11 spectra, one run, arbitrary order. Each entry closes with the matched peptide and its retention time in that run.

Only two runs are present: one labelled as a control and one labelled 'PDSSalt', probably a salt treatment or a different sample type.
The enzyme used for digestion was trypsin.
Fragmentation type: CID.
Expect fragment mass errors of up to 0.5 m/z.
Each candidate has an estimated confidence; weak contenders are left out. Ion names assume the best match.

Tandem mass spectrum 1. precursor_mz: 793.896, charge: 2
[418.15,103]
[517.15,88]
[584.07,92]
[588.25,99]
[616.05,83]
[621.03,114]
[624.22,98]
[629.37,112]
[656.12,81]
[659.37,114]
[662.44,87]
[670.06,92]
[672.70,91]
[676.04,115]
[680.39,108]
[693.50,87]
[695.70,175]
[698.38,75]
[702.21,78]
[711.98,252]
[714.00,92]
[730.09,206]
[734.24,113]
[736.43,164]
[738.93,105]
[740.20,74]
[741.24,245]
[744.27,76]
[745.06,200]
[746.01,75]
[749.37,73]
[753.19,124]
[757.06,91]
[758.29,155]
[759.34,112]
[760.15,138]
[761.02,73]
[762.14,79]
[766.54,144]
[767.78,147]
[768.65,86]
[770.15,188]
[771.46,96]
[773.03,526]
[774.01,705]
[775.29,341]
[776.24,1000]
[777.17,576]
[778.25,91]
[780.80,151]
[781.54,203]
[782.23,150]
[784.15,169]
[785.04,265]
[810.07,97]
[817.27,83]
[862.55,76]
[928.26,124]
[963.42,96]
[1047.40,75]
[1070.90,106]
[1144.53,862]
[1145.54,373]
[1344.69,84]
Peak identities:
  418.15 y(4)
  517.15 y(5) +V
  588.25 y(6) +A
  659.37 y(7) +A
  730.09 y(8) +A
  1047.40 y(11) +ADM
  1144.53 y(12) +P
  629.37 y(13)²⁺ +L
  1344.69 y(14) +S
  672.70 y(14)²⁺
  928.26 b(9)
  698.38 a(7)
  785.04 precursor-H2O²⁺
  1145.54 y(12) isotope
Best candidate: LESLPADMAAAVEGGR 99%
Elution time: 64.4 minutes

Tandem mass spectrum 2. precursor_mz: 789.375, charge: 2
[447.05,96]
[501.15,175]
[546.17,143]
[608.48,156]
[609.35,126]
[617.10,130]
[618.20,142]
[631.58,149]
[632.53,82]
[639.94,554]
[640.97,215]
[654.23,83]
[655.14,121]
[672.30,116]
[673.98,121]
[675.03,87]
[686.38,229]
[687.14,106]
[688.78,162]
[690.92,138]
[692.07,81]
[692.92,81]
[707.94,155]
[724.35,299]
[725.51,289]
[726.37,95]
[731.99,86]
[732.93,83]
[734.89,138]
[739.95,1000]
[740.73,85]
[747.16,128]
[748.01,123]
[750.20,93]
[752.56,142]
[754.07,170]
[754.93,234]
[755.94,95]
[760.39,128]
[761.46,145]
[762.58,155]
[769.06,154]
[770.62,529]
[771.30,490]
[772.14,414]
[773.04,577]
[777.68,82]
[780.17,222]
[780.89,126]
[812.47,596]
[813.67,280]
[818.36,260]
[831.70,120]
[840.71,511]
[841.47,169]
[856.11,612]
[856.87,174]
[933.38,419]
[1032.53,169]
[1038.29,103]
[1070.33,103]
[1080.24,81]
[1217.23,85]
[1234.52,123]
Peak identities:
  618.20 y(5)
  747.16 y(6) +E
  818.36 y(7) +A
  933.38 y(8) +D
  1032.53 y(9) +V
  1234.52 y(11) +SD
  739.95 y(13)²⁺ +PF
  546.17 b(5)
  760.39 b(7) +VD
Best candidate: VPFSDVDAEEVQSR 99%
Elution time: 46.7 minutes

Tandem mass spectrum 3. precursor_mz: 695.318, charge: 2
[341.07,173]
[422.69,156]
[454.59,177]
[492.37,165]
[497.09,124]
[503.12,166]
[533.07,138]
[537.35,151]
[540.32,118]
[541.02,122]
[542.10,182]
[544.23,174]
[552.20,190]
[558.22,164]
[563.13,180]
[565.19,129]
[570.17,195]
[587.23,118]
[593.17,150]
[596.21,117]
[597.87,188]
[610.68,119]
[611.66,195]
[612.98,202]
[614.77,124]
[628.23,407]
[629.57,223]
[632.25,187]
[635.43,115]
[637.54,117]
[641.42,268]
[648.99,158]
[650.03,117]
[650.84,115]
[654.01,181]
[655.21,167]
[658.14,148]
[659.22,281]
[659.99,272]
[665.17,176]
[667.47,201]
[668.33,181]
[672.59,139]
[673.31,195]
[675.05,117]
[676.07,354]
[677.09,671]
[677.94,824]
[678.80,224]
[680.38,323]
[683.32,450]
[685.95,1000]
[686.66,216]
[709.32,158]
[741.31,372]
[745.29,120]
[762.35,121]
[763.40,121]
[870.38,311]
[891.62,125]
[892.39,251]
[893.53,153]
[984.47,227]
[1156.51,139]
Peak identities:
  628.23 y(6)
  741.31 y(7) +L
  870.38 y(8) +E
  984.47 y(9) +N
  762.35 b(8)
  1156.51 b(12)
  503.12 b(6)-NH3
  632.25 b(7)-NH3
  745.29 b(8)-NH3
  685.95 precursor-H2O²⁺
Best candidate: YGGGANELSSGYSK 99%
Elution time: 31.8 minutes

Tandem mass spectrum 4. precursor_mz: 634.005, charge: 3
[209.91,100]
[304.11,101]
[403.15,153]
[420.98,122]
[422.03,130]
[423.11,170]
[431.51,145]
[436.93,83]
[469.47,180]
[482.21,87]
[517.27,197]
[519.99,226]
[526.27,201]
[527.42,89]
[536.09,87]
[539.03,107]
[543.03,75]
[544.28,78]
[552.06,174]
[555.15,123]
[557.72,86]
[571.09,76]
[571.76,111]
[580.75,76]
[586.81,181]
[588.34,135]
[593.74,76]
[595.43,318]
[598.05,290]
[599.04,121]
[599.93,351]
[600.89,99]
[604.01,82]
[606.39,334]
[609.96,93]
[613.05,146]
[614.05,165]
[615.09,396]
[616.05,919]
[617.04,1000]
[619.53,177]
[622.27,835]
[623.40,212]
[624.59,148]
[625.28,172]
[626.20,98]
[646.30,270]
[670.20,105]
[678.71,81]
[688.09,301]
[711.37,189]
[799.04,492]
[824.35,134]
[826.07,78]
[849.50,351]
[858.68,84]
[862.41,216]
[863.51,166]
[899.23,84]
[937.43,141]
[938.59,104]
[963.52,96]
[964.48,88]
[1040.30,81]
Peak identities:
  304.11 y(2) +ER
  403.15 y(3) +V
  517.27 y(4) +N
  646.30 y(5) +E
  862.41 y(7) +SE
  963.52 y(8) +T
  482.21 y(8)²⁺
  539.03 y(9)²⁺ +L
  595.43 y(10)²⁺ +L
  688.09 y(12)²⁺ +GQ
  858.68 y(15)²⁺ +DIL
  526.27 b(5)
  711.37 b(7) +GQ
  469.47 b(9)²⁺ +LL
  519.99 b(10)²⁺ +T
  799.04 b(15)²⁺
  849.50 y(15)-H2O²⁺
  527.42 b(5) isotope
Best candidate: IADILGQLLTSEENVER 99%
Elution time: 82.0 minutes

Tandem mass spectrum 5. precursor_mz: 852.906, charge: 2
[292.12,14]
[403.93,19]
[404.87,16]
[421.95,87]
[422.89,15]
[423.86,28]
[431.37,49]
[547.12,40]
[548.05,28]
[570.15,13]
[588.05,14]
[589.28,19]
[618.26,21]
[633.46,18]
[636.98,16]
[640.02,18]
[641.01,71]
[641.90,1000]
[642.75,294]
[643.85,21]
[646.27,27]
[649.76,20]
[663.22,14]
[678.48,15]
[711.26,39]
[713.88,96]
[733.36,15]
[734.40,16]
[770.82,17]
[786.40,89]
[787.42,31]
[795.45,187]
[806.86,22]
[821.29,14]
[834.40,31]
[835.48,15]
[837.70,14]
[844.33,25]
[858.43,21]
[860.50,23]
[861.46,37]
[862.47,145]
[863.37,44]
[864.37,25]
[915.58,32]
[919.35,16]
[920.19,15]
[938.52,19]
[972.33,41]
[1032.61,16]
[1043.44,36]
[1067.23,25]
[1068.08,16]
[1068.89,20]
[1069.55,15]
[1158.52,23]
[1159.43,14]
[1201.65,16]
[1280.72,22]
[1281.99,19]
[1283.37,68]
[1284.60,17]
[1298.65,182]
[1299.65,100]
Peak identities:
  547.12 y(5)
  618.26 y(6) +A
  786.40 y(8) +PA
  972.33 y(10) +DA
  1043.44 y(11) +A
  1298.65 y(14) +PSA
  649.76 y(14)²⁺
  713.88 y(15)²⁺ +K
  795.45 y(16)²⁺ +Y
  1158.52 b(12)
  1280.72 y(14)-H2O
  787.42 y(8) isotope
  1159.43 b(12) isotope
  1299.65 y(14) isotope
Best candidate: DYKPSAADAPAAPSESK 99%
Elution time: 30.3 minutes

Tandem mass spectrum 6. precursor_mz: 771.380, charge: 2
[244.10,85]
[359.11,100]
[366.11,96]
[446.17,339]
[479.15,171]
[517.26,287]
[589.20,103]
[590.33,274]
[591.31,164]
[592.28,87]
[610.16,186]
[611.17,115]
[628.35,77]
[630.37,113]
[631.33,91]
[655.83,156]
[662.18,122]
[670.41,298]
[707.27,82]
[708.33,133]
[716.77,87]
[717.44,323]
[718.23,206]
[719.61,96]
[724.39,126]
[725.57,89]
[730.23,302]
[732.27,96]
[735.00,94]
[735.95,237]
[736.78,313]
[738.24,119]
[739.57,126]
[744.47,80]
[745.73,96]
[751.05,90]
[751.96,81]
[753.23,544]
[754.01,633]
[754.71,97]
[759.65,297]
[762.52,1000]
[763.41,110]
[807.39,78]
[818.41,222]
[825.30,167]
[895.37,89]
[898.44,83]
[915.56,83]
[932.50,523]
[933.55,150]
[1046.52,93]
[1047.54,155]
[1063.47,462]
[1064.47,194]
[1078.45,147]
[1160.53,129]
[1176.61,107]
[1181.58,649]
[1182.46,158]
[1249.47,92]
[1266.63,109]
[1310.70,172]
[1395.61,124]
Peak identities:
  446.17 y(4)
  517.26 y(5) +A
  630.37 y(6) +I
  717.44 y(7) +S
  359.11 y(7)²⁺
  818.41 y(8) +T
  932.50 y(9) +N
  1063.47 y(10) +M
  1176.61 y(11) +L
  670.41 y(12)²⁺ +Y
  366.11 b(3) +SDY
  479.15 b(4) +L
  610.16 b(5) +M
  724.39 b(6) +N
  825.30 b(7) +T
  1266.63 b(12)
  1395.61 b(13) +E
  1046.52 y(10)-NH3
  707.27 b(6)-NH3
  807.39 b(7)-H2O
  895.37 b(8)-NH3
  1078.45 b(10)-H2O
  1249.47 b(12)-NH3
  762.52 precursor-H2O²⁺
  933.55 y(9) isotope
  1064.47 y(10) isotope
Best candidate: SDYLMNTSIAGLEK 99%
Elution time: 60.3 minutes

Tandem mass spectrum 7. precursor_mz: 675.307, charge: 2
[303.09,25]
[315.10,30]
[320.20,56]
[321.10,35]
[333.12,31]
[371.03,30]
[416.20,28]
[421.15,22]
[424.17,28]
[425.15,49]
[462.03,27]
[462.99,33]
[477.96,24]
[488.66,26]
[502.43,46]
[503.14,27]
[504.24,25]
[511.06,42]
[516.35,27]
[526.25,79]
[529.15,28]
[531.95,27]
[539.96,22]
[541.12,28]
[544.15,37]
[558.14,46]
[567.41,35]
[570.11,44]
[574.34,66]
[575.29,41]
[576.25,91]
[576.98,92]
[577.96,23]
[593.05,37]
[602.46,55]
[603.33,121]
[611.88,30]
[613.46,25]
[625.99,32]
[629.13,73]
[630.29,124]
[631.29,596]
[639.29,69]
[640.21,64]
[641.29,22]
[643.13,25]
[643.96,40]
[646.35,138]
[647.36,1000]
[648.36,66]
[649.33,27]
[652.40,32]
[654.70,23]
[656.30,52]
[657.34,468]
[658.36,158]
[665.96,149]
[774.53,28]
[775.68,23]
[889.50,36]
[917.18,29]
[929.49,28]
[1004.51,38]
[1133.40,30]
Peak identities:
  315.10 y(3) +PAK
  416.20 y(4) +T
  574.34 y(6) +AS
  774.53 y(8) +VT
  889.50 y(9) +D
  1004.51 y(10) +D
  576.25 b(5)
  558.14 b(5)-H2O
  657.34 b(6)-H2O
  665.96 precursor-H2O²⁺
  658.36 b(6)-H2O isotope
Best candidate: TDEDDVTASTPAK 99%
Elution time: 24.9 minutes

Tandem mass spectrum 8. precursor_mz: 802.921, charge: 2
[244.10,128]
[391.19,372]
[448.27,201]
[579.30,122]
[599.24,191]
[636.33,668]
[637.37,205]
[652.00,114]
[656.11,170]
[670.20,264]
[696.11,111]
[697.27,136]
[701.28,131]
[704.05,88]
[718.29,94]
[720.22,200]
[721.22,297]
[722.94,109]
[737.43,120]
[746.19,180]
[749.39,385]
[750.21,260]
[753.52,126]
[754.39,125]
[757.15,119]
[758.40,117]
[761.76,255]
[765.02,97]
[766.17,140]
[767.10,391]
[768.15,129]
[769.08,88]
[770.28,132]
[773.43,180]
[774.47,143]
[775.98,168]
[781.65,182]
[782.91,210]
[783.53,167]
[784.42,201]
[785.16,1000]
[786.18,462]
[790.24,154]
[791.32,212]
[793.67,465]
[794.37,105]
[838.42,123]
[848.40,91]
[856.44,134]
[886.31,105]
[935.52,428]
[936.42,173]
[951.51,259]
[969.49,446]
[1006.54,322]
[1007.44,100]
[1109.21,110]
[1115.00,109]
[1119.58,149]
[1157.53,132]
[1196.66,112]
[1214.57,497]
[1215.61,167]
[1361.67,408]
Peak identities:
  244.10 y(2) +PK
  391.19 y(3) +F
  448.27 y(4) +G
  579.30 y(5) +M
  636.33 y(6) +G
  749.39 y(7) +L
  848.40 y(8) +V
  935.52 y(9) +S
  1006.54 y(10) +A
  1119.58 y(11) +I
  599.24 b(6)
  670.20 b(7) +A
  856.44 b(9) +SV
  969.49 b(10) +L
  1157.53 b(12) +GM
  1214.57 b(13) +G
  1361.67 b(14) +F
  838.42 b(9)-H2O
  951.51 b(10)-H2O
  1196.66 b(13)-H2O
  793.67 precursor-H2O²⁺
  637.37 y(6) isotope
  936.42 y(9) isotope
  1007.44 y(10) isotope
  1215.61 b(13) isotope
Best candidate: AADLDIASVLGMGFPK 99%
Elution time: 85.8 minutes

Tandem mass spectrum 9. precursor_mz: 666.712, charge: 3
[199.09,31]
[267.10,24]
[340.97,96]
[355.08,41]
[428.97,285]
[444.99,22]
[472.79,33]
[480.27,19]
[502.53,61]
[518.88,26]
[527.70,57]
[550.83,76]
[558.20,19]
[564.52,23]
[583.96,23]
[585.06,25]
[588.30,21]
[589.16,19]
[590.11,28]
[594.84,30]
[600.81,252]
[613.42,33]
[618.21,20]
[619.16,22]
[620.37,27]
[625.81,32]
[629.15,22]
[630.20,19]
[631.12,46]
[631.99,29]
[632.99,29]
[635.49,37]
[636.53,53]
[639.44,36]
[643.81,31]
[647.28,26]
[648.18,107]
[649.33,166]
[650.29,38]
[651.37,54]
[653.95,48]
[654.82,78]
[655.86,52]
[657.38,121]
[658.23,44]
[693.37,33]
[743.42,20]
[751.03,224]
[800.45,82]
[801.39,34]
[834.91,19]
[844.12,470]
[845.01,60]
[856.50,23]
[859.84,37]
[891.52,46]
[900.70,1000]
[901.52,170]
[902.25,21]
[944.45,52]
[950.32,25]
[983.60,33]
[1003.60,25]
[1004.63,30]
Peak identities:
  588.30 y(6)
  944.45 y(10)
  472.79 y(10)²⁺
  550.83 y(11)²⁺ +R
  693.37 y(14)²⁺ +DGI
  751.03 y(15)²⁺ +D
  800.45 y(16)²⁺ +V
  844.12 y(17)²⁺ +S
  900.70 y(18)²⁺ +I
  600.81 y(18)³⁺
  199.09 b(2) +VV
  613.42 b(6)
Best candidate: VVISVDDGIRPGTTLSGLAK 99%
Elution time: 58.2 minutes

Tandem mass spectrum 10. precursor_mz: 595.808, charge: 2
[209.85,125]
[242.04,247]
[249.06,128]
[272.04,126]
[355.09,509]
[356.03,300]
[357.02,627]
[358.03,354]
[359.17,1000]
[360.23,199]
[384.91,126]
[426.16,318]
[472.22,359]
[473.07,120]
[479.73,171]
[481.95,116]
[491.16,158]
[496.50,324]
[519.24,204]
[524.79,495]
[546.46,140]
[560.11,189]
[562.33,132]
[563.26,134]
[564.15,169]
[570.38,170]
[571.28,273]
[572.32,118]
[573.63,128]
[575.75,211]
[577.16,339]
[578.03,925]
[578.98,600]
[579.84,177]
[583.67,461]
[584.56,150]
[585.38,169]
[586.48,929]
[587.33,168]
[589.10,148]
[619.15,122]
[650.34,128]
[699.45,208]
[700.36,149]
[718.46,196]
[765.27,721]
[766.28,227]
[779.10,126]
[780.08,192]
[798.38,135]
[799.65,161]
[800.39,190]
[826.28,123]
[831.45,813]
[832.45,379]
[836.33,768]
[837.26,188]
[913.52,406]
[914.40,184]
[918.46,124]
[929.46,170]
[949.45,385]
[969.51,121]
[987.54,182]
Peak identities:
  519.24 y(5)
  650.34 y(6) +M
  765.27 y(7) +D
  836.33 y(8) +A
  949.45 y(9) +L
  524.79 y(10)²⁺ +V
  242.04 b(3) +AAV
  355.09 b(4) +L
  426.16 b(5) +A
  987.54 b(10)
  586.48 precursor-H2O²⁺
  766.28 y(7) isotope
  837.26 y(8) isotope
Best candidate: AAVLADMDSIGK 99%
Elution time: 49.4 minutes

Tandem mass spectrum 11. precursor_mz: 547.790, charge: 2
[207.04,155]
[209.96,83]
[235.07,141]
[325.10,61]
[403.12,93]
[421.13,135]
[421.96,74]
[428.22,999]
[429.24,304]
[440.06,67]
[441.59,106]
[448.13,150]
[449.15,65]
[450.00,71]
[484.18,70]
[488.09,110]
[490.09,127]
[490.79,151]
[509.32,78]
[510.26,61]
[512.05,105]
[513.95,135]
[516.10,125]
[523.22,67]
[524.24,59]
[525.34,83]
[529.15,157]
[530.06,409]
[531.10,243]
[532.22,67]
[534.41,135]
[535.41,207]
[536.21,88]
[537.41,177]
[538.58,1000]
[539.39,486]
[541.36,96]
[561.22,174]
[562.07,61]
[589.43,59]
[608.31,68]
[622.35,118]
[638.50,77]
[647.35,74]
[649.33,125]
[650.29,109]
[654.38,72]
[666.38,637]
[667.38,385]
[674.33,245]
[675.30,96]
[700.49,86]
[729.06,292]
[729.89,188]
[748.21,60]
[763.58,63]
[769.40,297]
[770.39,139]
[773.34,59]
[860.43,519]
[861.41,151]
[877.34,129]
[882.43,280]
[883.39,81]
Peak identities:
  448.13 y(4)
  561.22 y(5) +L
  674.33 y(6) +L
  773.34 y(7) +V
  860.43 y(8) +S
  235.07 b(2) +SF
  421.13 b(4) +SV
  647.35 b(6) +LL
  877.34 b(8) +DD
  403.12 b(4)-H2O
  207.04 a(2)
  538.58 precursor-H2O²⁺
  562.07 y(5) isotope
  675.30 y(6) isotope
  861.41 y(8) isotope
Best candidate: SFSVLLDDAK 99%
Elution time: 54.0 minutes